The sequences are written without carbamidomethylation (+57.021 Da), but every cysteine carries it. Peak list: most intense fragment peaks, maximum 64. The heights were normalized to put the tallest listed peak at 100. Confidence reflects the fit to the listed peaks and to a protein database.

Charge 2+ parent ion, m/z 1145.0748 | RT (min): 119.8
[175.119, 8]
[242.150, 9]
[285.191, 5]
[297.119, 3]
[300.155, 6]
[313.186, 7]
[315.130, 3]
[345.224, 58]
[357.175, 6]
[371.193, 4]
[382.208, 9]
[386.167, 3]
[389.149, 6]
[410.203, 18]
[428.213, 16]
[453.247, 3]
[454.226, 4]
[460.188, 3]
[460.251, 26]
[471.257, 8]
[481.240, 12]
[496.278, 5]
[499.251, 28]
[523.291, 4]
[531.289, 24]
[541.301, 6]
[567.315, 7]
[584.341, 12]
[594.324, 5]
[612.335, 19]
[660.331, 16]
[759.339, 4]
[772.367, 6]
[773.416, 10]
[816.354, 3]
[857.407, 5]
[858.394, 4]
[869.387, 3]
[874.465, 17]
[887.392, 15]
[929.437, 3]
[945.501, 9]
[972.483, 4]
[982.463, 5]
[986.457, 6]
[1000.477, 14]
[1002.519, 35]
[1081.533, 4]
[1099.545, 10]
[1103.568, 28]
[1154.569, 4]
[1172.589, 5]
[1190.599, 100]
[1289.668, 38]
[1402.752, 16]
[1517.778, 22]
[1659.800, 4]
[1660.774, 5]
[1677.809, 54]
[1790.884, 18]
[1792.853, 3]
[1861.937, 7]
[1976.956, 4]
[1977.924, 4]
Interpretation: AGLADAICDLVSTGATLEAN(deam)GLR
Chance of being right: 0.99
Cleavages seen: 19 of 22
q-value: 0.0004
Protein: ATP phosphoribosyltransferase (hisG, Q8X8T4)
Location: 161-183
Taxon: Escherichia coli
Residues whose order the peaks leave open: A1-L3, G21-L22
Annotation: 175.119 is y1+, 345.224 is y3+, 460.251 is y4+, 531.289 is y5+, 660.331 is y6+, 773.416 is y7+, 874.465 is y8+, 945.501 is y9+, 1002.519 is y10+, 1103.568 is y11+, 1190.599 is y12+, 1289.668 is y13+, 1402.752 is y14+, 1517.778 is y15+, 1677.809 is y16+, 1790.884 is y17+, 1861.937 is y18+, 1976.956 is y19+, 242.150 is b3+, 313.186 is b4+, 428.213 is b5+, 499.251 is b6+, 612.335 is b7+, 772.367 is b8+, 887.392 is b9+, 1000.477 is b10+, 1099.545 is b11+, 1172.589 is y12-H2O+, 1659.800 is y16-H2O+, 1660.774 is y16-NH3+, 410.203 is b5-H2O+, 481.240 is b6-H2O+, 594.324 is b7-H2O+, 869.387 is b9-H2O+, 982.463 is b10-H2O+, 1081.533 is b11-H2O+, 285.191 is a4+, 471.257 is a6+, 584.341 is a7+, 972.483 is a10+, 300.155 is internal LAD, 357.175 is internal GLAD, 371.193 is internal LADA, 389.149 is internal ICD, 460.188 is internal DAIC

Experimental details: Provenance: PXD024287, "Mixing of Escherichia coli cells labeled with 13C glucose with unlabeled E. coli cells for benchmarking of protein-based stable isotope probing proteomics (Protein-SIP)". In terms of species, the sample is from Escherichia coli. Benchmark for protein-based stable isotope probing (Protein-SIP) algorithms. Escherichia coli was grown to near-complete labeling on M9 glucose in which 1% or 10% of the glucose was single-carbon (13C2) or fully labeled (13C1-6) 13C glucose, in triplicate cultures. Labeled cells were then mixed with unlabeled cells at fixed ratios (50% to 99% unlabeled) to test quantification of partial labeling. Recorded for this sample: strain: K-12; material: cell pellet; medium: M9 minimal medium with glucose. Proteolytic enzyme: trypsin. The instrument in this experiment was Q Exactive Plus; ions were fragmented by HCD.